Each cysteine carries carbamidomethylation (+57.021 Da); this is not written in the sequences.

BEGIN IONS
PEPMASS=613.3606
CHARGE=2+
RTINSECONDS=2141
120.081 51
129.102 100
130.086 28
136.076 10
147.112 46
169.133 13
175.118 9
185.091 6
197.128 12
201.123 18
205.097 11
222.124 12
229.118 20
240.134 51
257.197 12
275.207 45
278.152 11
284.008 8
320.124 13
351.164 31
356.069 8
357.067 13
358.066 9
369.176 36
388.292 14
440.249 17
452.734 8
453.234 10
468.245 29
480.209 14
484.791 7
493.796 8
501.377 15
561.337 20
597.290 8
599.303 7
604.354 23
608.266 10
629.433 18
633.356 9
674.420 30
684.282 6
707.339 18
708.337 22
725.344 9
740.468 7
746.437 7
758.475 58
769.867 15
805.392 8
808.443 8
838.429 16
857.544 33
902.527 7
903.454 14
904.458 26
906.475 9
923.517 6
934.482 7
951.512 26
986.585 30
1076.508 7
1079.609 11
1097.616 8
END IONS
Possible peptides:
* [Gln->pyro-Glu]-QKEVEQLIKK (firm)
Molecular formula: C55H96N14O17
Monoisotopic mass: 1224.7078 Da
Bonds covered: 8 of 9
Protein: Proteasome subunit alpha type-4 (PSMA4, P25789)
Neutral mass: 1224.707 Da
Order taken from the database: Q1-K2
Ions assigned: 147.112 [y1]; 275.207 [y2]; 388.292 [y3]; 501.377 [y4]; 629.433 [y5]; 758.475 [y6]; 857.544 [y7]; 986.585 [y8]; 493.796 [y8++]; 240.134 [b2]; 369.176 [b3]; 468.245 [b4]; 597.290 [b5]; 725.344 [b6]; 838.429 [b7]; 951.512 [b8]; 1079.609 [b9]; 129.102 [y1-H2O]; 130.086 [y1-NH3]; 257.197 [y2-H2O]; 740.468 [y6-H2O]; 484.791 [y8-H2O++]; 222.124 [b2-H2O]; 351.164 [b3-H2O]; 707.339 [b6-H2O]; 934.482 [b8-NH3]; 440.249 [a4]; 923.517 [a8]; 604.354 [precursor-H2O++]; 201.123 [internal-EV-CO]; 229.118 [internal-EV]

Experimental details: In terms of species, the sample is from Homo sapiens. Digestion protease: trypsin. For these spectra the fragmentation method was HCD.